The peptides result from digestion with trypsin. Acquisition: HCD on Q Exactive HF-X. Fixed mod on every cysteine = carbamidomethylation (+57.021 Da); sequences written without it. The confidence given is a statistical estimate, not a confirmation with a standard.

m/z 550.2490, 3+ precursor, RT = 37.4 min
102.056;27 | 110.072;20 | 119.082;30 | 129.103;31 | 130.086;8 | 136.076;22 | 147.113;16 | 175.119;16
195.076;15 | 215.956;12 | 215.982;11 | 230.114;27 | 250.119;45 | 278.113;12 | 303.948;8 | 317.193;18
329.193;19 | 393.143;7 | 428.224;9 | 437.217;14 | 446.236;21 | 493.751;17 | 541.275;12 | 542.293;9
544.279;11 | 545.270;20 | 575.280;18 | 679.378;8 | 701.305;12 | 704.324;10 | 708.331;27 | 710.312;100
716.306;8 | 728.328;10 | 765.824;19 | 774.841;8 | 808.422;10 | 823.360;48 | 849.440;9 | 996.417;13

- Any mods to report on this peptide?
  None.

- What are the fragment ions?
  - 175.119: y1
- 317.193: y3
- 446.236: y4
- 575.280: y5
- 704.324: y6
- 710.312: y11 2+
- 230.114: b2
- 428.224: y4-H2O
- 701.305: y11-H2O 2+
- 765.824: y12-NH3 2+
- 102.056: imm(E)

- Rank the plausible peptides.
  TQWREEDEEEAAR (prob. 99%)

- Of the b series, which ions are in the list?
  b2.

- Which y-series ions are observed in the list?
  y1, y3, y4, y5, y6 and y11.